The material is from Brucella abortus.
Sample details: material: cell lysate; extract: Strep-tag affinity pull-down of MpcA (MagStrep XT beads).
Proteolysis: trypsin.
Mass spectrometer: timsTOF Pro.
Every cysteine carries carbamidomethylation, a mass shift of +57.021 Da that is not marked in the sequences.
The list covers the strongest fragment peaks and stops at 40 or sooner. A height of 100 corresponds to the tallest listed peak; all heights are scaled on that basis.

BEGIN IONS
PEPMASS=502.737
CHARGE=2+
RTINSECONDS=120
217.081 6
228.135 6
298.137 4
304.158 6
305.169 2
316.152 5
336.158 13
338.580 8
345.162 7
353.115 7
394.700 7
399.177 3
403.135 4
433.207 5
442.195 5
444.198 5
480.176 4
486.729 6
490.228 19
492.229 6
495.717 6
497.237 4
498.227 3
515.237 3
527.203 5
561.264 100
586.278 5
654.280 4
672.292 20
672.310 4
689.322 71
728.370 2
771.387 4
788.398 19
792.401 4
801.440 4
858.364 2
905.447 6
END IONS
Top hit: TDVQAGEER
Confidence in the match: very strong, 99%
Chemical formula: C39H65N13O18
Theoretical neutral mass: 1003.4571 Da
Share of listed intensity explained: 76%
Backbone bonds with an ion: 6 of 8
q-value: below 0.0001
Measured neutral mass: 1003.459 Da
Stretches of unproven order: T1-D2, E8-R9
Fragment matches: b2 (217.08) | VQ internal (228.14) | b3-H2O (298.14) | y2 (304.16) | b3 (316.15) | y6-H2O²⁺ (336.16) | y6²⁺ (345.16) | y7²⁺ (394.70) | y3 (433.21) | y4 (490.23) | b5-H2O (497.24) | b5-NH3 (498.23) | b5 (515.24) | y5 (561.26) | y6-NH3 (672.29) | y6 (689.32) | y7 (788.40)